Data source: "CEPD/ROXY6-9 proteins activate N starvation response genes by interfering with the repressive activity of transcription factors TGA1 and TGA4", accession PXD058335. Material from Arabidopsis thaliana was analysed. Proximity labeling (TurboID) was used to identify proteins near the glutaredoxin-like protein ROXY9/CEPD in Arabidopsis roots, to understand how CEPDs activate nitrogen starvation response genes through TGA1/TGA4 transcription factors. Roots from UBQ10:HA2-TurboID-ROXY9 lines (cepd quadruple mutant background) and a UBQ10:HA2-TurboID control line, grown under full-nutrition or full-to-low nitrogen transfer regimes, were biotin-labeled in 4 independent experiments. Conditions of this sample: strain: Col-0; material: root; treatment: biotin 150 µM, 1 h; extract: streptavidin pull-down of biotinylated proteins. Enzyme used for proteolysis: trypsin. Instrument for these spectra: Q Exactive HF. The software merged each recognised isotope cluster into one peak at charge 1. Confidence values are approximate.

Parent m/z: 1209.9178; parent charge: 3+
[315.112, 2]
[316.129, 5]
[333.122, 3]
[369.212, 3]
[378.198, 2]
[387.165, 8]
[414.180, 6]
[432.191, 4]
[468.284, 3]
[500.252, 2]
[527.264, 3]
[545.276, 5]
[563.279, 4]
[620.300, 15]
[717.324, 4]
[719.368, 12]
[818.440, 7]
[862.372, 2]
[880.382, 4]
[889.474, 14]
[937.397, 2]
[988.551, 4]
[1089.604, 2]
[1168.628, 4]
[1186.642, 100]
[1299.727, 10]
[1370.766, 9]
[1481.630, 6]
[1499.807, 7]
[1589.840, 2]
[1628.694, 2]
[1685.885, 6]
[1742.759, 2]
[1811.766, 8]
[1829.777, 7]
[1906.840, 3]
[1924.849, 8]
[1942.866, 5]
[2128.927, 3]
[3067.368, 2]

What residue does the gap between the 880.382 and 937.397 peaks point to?
A difference of 57.015 is observed; it matches glycine (G), residue mass 57.021.

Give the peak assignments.
378.198 [y4]; 563.279 [y6]; 620.300 [y7]; 719.368 [y8]; 818.440 [y9]; 889.474 [y10]; 988.551 [y11]; 1089.604 [y12]; 1186.642 [y13]; 1299.727 [y14]; 1370.766 [y15]; 1499.807 [y16]; 1685.885 [y17]; 333.122 [b3]; 432.191 [b4]; 545.276 [b5]; 717.324 [b7]; 880.382 [b8]; 937.397 [b9]; 1481.630 [b16]; 1628.694 [b17]; 1742.759 [b18]; 1829.777 [b19]; 1942.866 [b20]; 2128.927 [b21]; 1168.628 [y13-18]; 315.112 [b3-18]; 414.180 [b4-18]; 527.264 [b5-18]; 862.372 [b8-18]; 1811.766 [b19-18]; 1924.849 [b20-18]; 316.129 [int. WE]; 369.212 [int. PTVA]; 387.165 [int. WEA]; 468.284 [int. PTVAV]; 500.252 [int. LWEA]

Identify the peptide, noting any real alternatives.
AC(cam)TVLGDYGGGTGSNAFNSLWEALPTVAVVGGQSSGK
Conf.: 99%

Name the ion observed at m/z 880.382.
m/z 880.382 is assigned as b8, that is, the first 8 residues (ACTVLGDY), charge 1+.

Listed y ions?
y4, y6, y7, y8, y9, y10, y11, y12, y13, y14, y15, y16 and y17.

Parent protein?
Phragmoplastin DRP1E (DRP1E, Q9FNX5), residues 17 to 53 (not unique: other genes encoding it, 2).